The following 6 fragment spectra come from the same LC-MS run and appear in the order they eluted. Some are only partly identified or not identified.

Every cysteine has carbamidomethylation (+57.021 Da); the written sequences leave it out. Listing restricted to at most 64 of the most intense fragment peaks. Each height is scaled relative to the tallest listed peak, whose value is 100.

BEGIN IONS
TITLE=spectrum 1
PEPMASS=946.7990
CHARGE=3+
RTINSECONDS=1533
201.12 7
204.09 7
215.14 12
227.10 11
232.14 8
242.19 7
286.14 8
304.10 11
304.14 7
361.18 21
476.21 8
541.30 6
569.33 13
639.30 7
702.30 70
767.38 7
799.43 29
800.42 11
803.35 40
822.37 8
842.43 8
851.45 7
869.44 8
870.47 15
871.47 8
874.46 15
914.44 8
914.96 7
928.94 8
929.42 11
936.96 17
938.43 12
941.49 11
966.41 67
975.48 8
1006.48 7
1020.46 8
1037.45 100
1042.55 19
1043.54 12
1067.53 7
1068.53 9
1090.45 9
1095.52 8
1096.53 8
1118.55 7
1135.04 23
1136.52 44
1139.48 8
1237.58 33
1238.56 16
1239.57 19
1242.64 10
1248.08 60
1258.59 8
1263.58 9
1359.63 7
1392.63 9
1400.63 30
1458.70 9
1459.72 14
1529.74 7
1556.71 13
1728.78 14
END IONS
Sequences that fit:
- TLKPEPVSEKGDGVYTVAYTPEDEGR as its M+1 isotope - 99%
Modified residues: none
Backbone bonds with an ion: 16 of 25
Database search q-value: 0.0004
Neutral mass: 2837.375 Da (M+1 peak)
Annotated peaks: 201.12 -> TV internal, 215.14 -> b2, 227.10 -> PE internal, 232.14 -> y2, 242.19 -> LK internal, 361.18 -> y3, 476.21 -> y4, 569.33 -> b5, 639.30 -> PEPVSE internal, 702.30 -> y6, 803.35 -> y7, 842.43 -> b16-H2O^2+, 851.45 -> b16^2+, 928.94 -> y17^2+, 966.41 -> y8, 1037.45 -> y9, 1068.53 -> b20^2+, 1135.04 -> y21^2+, 1136.52 -> y10, 1237.58 -> y11, 1239.57 -> y23-NH3^2+, 1248.08 -> y23^2+, 1400.63 -> y12, 1556.71 -> y14, 1728.78 -> y16

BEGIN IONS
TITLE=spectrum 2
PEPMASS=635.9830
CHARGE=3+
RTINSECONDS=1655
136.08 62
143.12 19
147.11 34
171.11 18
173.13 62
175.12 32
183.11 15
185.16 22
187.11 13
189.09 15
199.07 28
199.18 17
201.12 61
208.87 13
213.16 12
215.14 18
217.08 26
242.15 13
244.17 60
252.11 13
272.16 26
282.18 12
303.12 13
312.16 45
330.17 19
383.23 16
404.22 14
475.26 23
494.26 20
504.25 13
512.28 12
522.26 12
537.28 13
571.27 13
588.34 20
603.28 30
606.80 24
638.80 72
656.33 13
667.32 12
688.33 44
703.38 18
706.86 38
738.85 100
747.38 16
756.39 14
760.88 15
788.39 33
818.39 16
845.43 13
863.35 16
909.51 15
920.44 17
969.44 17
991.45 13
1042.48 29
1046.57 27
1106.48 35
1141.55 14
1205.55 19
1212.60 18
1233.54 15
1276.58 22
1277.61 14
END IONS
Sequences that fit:
- ESLVTVAVDEDARM(+15.99)EPK as its M+1 isotope - 99%
Modified residues: oxidation on M14
Backbone bonds with an ion: 12 of 16
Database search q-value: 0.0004
Neutral mass: 1904.927 Da (M+1 peak)
Annotated peaks: 143.12 -> VA-CO internal, 147.11 -> y1, 171.11 -> VA internal, 173.13 -> SL-CO internal, 183.11 -> SL-H2O internal, 185.16 -> LV-CO internal, 187.11 -> y3^2+, 189.09 -> a2, 199.07 -> b2-H2O, 201.12 -> SL internal, 213.16 -> LV internal, 217.08 -> b2, 244.17 -> y2, 252.11 -> y4-NH3^2+, 272.16 -> TVA internal, 312.16 -> b3-H2O, 330.17 -> b3, 512.28 -> b5-H2O, 603.28 -> y10^2+, 606.80 -> y11-CH4SO^2+, 638.80 -> y11^2+, 656.33 -> y12-CH4SO^2+, 688.33 -> y12^2+, 706.86 -> y13-CH4SO^2+, 738.85 -> y13^2+, 747.38 -> y6, 756.39 -> y14-CH4SO^2+, 788.39 -> y14^2+, 991.45 -> y8, 1042.48 -> y9-CH4SO, 1106.48 -> y9, 1141.55 -> y10-CH4SO, 1205.55 -> y10, 1276.58 -> y11

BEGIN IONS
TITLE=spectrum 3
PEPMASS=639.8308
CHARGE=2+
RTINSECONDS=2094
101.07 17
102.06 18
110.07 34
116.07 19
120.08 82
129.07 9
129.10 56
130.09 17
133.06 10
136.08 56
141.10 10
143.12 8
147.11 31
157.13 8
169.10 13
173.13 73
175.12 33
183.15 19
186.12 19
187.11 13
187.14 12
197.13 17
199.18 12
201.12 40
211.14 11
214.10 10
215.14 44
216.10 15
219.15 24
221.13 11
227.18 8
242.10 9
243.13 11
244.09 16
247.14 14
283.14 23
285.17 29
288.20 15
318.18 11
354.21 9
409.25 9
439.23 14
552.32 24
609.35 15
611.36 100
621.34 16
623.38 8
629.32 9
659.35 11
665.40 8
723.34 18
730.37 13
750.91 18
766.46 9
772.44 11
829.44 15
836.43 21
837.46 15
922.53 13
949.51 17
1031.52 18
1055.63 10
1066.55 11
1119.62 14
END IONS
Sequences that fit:
- FVAMVTPEDLR as its M+1 isotope - 90%
Modified residues: none
Backbone bonds with an ion: 7 of 10
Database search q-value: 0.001
Neutral mass: 1277.647 Da (M+1 peak)
Annotated peaks: 102.06 -> immonium E, 120.08 -> immonium F, 175.12 -> y1, 219.15 -> a2, 247.14 -> b2, 288.20 -> y2, 318.18 -> b3, 629.32 -> y5, 730.37 -> y6, 829.44 -> y7, 1031.52 -> y9

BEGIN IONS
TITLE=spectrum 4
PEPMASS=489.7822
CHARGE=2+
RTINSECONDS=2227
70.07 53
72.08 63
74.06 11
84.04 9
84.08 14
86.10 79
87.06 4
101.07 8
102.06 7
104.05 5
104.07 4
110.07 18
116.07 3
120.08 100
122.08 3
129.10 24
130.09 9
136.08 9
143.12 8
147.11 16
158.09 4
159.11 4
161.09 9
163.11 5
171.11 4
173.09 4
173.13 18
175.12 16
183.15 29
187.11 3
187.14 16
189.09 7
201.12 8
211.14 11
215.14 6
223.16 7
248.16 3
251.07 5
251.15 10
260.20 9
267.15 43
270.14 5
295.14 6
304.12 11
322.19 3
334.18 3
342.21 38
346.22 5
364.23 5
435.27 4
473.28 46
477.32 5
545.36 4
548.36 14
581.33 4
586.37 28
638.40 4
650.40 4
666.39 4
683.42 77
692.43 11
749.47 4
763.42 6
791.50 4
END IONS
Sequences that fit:
- FFPLGLQR as its M+1 isotope - 95%
Modified residues: none
Backbone bonds with an ion: 4 of 7
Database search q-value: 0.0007
Neutral mass: 977.550 Da (M+1 peak)
Annotated peaks: 70.07 -> immonium P, 84.04 -> immonium Q-NH3, 86.10 -> immonium L/I, 101.07 -> immonium Q, 120.08 -> immonium F, 143.12 -> LG-CO internal, 158.09 -> y1-NH3, 171.11 -> LG internal, 175.12 -> y1, 183.15 -> PL-CO internal, 211.14 -> PL internal, 267.15 -> a2, 295.14 -> b2, 342.21 -> y6^2+, 473.28 -> y4, 586.37 -> y5, 666.39 -> y6-NH3, 683.42 -> y6

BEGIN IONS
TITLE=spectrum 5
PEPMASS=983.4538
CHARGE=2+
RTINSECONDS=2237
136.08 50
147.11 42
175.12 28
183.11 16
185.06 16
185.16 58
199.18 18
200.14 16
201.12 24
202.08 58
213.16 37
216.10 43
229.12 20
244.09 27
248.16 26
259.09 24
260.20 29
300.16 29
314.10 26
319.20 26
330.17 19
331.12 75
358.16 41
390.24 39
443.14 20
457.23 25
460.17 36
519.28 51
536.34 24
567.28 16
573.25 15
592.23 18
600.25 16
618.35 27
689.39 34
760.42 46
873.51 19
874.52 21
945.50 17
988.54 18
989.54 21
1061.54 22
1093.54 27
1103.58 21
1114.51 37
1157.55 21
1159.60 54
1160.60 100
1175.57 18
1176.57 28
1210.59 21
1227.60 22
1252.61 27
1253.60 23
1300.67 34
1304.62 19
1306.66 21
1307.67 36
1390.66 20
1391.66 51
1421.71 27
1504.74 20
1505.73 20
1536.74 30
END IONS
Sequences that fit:
- SNEELSQ(+0.98)DEYTMYILK as its M+2 isotope - 75%
- SNEELSQDEYTMYILK as its M+3 isotope - 15%
A deamidated peptide is hard to tell from a heavier isotope of the unmodified one.
Neutral mass: 1964.893 Da (M+2 peak)
Annotated peaks, taking the likeliest candidate: 136.08 -> immonium Y, 147.11 -> y1, 185.06 -> b2-NH3, 202.08 -> b2, 260.20 -> y2, 314.10 -> b3-NH3, 330.17 -> ELS internal, 331.12 -> b3, 390.24 -> YIL internal, 443.14 -> b4-NH3, 460.17 -> b4, 536.34 -> y4, 573.25 -> b5, 1157.55 -> y9-H2O, 1175.57 -> y9, 1176.57 -> y9 isotope, 1304.62 -> y10

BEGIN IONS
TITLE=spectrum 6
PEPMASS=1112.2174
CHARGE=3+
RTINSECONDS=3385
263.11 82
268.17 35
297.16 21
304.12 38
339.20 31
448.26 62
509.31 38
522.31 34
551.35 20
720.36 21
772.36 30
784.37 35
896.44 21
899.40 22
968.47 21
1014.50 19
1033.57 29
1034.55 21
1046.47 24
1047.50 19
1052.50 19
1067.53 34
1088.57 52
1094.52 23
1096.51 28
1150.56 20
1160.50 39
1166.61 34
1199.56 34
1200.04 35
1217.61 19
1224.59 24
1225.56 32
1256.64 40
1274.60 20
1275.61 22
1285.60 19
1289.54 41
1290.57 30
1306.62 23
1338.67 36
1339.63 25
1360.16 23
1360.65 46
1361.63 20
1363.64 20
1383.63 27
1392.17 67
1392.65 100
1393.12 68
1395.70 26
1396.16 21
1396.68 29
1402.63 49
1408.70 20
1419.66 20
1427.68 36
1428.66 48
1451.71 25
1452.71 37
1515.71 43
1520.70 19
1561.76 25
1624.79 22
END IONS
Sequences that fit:
- VLGPLAGNTLFTEDDFKLLENFDM(+15.99)DLYAR as its M+1 isotope - 90%
Modified residues: oxidation on M24
Backbone bonds with an ion: 13 of 28
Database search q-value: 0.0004
Neutral mass: 3333.630 Da (M+1 peak)
Annotated peaks: 268.17 -> LGP internal, 339.20 -> GPLA internal, 522.31 -> y4, 551.35 -> b6, 784.37 -> y6, 899.40 -> y7, 1046.47 -> y8, 1096.51 -> y9-CH4SO, 1160.50 -> y9, 1199.56 -> y19^2+, 1225.56 -> y10-CH4SO, 1289.54 -> y10, 1306.62 -> y21^2+, 1360.16 -> y23-CH4SO^2+, 1360.65 -> y23-CH4SO^2+ isotope, 1363.64 -> y22^2+, 1383.63 -> y23-NH3^2+, 1392.17 -> y23^2+, 1402.63 -> y11, 1427.68 -> y24^2+, 1515.71 -> y12

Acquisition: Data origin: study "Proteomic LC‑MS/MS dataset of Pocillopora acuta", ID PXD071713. The sample analysed here came from Pocillopora acuta. Sample details: material: whole larvae (pool of 10); time: stage 4 settler. The peptides result from digestion with trypsin. The instrument was Q Exactive HF, and the fragmentation method was HCD.